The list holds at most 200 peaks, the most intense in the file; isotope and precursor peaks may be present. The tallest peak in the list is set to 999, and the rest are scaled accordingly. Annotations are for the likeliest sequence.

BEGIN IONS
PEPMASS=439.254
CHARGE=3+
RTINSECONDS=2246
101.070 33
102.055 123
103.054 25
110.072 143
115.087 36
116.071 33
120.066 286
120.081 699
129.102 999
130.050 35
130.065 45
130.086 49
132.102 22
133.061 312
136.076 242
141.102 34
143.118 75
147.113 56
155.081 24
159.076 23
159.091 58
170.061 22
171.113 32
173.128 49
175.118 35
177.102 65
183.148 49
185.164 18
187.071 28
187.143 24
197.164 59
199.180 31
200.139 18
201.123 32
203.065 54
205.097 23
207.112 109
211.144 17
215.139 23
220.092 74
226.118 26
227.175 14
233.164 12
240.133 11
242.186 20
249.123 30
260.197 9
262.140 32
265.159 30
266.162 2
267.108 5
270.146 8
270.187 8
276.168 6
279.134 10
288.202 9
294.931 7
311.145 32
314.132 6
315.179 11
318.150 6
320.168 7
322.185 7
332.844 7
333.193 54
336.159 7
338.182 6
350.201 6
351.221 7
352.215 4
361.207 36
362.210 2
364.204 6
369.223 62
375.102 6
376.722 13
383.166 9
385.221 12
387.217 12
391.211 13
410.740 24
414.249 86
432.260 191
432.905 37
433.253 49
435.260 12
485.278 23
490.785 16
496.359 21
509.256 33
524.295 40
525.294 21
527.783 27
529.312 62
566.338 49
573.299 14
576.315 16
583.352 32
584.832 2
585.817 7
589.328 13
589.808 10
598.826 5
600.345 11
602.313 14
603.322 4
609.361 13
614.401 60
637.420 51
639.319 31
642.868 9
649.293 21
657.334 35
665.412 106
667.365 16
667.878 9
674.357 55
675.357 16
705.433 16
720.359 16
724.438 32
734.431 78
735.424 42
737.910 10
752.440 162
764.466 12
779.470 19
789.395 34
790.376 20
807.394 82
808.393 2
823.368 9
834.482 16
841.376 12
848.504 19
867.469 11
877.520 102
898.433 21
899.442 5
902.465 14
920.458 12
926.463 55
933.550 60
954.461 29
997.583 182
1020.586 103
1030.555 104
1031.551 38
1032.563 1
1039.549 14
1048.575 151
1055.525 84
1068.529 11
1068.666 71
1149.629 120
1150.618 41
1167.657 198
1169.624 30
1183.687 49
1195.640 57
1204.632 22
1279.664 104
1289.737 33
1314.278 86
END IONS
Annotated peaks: 101.070 [imm(Q)], 120.081 [imm(F)], 133.061 [y1], 177.102 [a2], 203.065 [y2-17], 205.097 [b2], 220.092 [y2], 265.159 [b5^2+], 315.179 [b3-18], 333.193 [b3], 385.221 [y7-18^2+], 414.249 [b4-18], 432.260 [b4], 433.253 [parent-18^3+], 490.785 [b9-17^2+], 529.312 [b5], 566.338 [int PLARQ], 657.334 [y6-17], 665.412 [int PLARQV], 674.357 [y6], 675.357 [y6 13C], 867.469 [y8-17], 997.583 [b9], 1183.687 [b11]
ID: GFKVPLARQVSN
ID confidence: confident, 99%
Calculated monoisotopic mass: 1314.7408 Da | Matched intensity: 27% | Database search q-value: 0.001 | Protein: Myeloperoxidase (Mpo, P11247) | Species: Mus musculus | Neutral mass: 1314.740 Da | Order not shown by the fragments: G1-F2, A7-Q9

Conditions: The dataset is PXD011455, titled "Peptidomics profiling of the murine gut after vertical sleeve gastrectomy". Sample organism: Mus musculus. Experimental condition: extract: 80% acetonitrile supernatant, HLB solid phase extraction, reduced and alkylated peptides. The peptides under study were measured in the absence of a protease digestion step. Tandem mass spectra were obtained on Q Exactive.